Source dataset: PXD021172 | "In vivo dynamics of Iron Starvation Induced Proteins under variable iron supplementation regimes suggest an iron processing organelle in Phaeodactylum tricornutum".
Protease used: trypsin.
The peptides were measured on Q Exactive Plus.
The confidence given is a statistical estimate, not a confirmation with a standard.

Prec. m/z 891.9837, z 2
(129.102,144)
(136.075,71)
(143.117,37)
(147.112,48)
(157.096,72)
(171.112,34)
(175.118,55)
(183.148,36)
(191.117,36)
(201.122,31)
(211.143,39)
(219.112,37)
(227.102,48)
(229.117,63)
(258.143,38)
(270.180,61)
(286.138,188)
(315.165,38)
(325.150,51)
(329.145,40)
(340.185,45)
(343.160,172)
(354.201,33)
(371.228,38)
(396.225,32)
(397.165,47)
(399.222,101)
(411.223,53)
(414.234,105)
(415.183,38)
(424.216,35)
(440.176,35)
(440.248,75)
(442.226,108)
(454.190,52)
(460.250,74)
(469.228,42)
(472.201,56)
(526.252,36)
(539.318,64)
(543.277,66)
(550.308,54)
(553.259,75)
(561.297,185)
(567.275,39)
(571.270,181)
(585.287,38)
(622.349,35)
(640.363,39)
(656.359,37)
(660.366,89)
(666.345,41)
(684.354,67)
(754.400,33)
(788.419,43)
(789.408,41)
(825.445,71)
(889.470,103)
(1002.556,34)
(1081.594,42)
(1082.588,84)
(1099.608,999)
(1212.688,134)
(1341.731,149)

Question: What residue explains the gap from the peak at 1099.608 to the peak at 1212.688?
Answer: Delta = 113.080; match: leucine or isoleucine (L/I) (residue mass 113.084).

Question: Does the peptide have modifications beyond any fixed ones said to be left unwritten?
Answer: No, nothing to report.

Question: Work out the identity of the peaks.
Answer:
m/z 147.112: y1
m/z 460.250: y4
m/z 561.297: y5
m/z 660.366: y6
m/z 788.419: y7
m/z 889.470: y8
m/z 1002.556: y9
m/z 1099.608: y10
m/z 550.308: y10²⁺
m/z 1212.688: y11
m/z 1341.731: y12
m/z 286.138: b3
m/z 343.160: b4
m/z 442.226: b5
m/z 571.270: b6
m/z 684.354: b7
m/z 129.102: y1-H2O
m/z 1081.594: y10-H2O
m/z 1082.588: y10-NH3
m/z 325.150: b4-H2O
m/z 424.216: b5-H2O
m/z 553.259: b6-H2O
m/z 666.345: b7-H2O
m/z 258.143: a3
m/z 315.165: a4
m/z 414.234: a5
m/z 543.277: a6
m/z 656.359: a7
m/z 143.117: internal LG-CO
m/z 157.096: internal GV
m/z 171.112: internal LG
m/z 183.148: internal IP-CO
m/z 201.122: internal VT
m/z 211.143: internal IP
m/z 229.117: internal DL
m/z 270.180: internal LGV
m/z 340.185: internal EIP
m/z 399.222: internal LGVE
m/z 440.248: internal PLTQ
m/z 539.318: internal PLTQV
m/z 640.363: internal PLTQVT

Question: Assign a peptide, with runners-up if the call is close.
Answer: GDLGVEIPLTQVTNAQK
Estimated confidence: 99%

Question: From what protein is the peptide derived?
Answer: Pyruvate kinase (PTTT1_LOCUS31944, A0A8J9SCH0), residues 218 to 234.

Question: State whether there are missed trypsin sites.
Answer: It has none.